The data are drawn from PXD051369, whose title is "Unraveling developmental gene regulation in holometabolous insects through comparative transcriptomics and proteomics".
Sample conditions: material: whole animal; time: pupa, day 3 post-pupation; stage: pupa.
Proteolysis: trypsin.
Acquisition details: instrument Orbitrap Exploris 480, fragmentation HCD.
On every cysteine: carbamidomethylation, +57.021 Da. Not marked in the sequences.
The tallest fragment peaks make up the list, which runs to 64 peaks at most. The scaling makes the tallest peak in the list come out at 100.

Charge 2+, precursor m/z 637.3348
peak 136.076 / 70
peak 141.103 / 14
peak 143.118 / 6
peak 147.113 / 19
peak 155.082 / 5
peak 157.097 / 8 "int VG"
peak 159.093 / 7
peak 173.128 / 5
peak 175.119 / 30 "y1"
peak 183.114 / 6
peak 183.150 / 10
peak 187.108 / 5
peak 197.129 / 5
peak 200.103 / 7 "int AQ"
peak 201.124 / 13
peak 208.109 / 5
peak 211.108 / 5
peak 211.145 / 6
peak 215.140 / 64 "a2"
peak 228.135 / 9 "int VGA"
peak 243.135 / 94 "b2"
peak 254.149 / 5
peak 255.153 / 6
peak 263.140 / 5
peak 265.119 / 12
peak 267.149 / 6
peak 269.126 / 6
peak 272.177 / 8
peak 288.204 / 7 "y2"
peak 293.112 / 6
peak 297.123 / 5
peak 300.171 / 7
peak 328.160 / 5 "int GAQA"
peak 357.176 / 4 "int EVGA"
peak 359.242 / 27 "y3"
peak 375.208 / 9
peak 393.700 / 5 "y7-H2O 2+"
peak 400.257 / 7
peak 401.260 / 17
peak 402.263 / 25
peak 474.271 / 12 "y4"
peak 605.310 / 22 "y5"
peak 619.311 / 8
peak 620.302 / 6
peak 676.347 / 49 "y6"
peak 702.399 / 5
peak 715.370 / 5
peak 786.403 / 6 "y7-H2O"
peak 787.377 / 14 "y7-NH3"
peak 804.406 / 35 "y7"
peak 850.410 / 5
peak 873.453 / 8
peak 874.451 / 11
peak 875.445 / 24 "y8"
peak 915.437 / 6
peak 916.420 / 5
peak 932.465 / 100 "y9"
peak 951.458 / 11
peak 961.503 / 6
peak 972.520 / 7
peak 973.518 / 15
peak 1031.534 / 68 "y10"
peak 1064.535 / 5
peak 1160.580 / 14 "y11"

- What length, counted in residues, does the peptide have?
  It has 12 residues.

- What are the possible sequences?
  IEVGAQAMDALR
ID confidence: 0.99

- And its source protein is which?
  Vesicle tethering protein Uso1/P115-like head domain-containing protein (A0A8R2R3D2), residues 60 to 71.

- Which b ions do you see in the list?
  b2.